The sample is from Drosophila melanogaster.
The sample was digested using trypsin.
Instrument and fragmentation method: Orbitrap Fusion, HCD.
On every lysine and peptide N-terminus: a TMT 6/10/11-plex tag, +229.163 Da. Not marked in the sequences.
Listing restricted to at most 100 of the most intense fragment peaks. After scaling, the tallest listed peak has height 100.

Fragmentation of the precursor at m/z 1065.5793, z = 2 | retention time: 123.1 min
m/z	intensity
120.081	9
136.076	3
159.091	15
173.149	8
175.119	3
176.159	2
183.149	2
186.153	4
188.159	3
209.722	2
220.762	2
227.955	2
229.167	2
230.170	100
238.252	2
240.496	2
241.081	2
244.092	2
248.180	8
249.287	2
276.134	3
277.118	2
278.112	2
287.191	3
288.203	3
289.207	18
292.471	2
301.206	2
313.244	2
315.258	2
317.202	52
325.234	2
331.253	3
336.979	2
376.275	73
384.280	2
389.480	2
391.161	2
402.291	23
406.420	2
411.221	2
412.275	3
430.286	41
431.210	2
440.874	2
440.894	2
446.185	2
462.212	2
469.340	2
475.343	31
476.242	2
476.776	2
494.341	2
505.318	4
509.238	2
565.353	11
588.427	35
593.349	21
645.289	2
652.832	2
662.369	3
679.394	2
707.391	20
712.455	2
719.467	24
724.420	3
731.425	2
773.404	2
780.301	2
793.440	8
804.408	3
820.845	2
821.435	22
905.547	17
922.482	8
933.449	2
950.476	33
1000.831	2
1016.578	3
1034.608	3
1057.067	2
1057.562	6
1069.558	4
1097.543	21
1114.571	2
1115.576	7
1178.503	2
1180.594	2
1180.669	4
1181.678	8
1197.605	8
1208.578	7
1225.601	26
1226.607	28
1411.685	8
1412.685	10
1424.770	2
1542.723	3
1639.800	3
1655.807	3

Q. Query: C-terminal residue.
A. Lysine, written K.

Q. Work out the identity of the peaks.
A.
mz,ion
376.28,y1+ +K
475.34,y2+ +V
588.43,y3+ +L
719.47,y4+ +M
905.55,y5+ +W
1180.67,y7+ +FQ
317.20,b1+ +S
430.29,b2+ +I
593.35,b3+ +Y
707.39,b4+ +N
821.44,b5+ +N
950.48,b6+ +E
1097.54,b7+ +F
1225.60,b8+ +Q
1411.69,b9+ +W
1542.72,b10+ +M
1655.81,b11+ +L
1016.58,y6-NH3+
412.28,b2-H2O+
804.41,b5-NH3+
933.45,b6-NH3+
1208.58,b8-NH3+
289.21,a1+
402.29,a2+
565.35,a3+
679.39,a4+
793.44,a5+
922.48,a6+
1197.61,a8+
1057.07,precursor-NH3++
244.09,int NE
276.13,int FQ
277.12,int EF
278.11,int YN
391.16,int NEF
431.21,int WML
446.19,int QWM
462.21,int FQW
120.08,immonium F
136.08,immonium Y
159.09,immonium W
230.17,intact tag
1226.61,b8+ isotope
1412.69,b9+ isotope

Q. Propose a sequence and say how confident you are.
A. SIYNNEFQWMLVK (confident, 99%)

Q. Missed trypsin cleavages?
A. There are none.

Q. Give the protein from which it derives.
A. GEO13367p1 (Tom6, Q6IGW6), residues 13 to 25.

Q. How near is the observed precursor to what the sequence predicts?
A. The m/z should be 1065.5765 in theory, so the error is +2.6 ppm.

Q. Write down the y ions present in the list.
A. y1, y2, y3, y4, y5 and y7.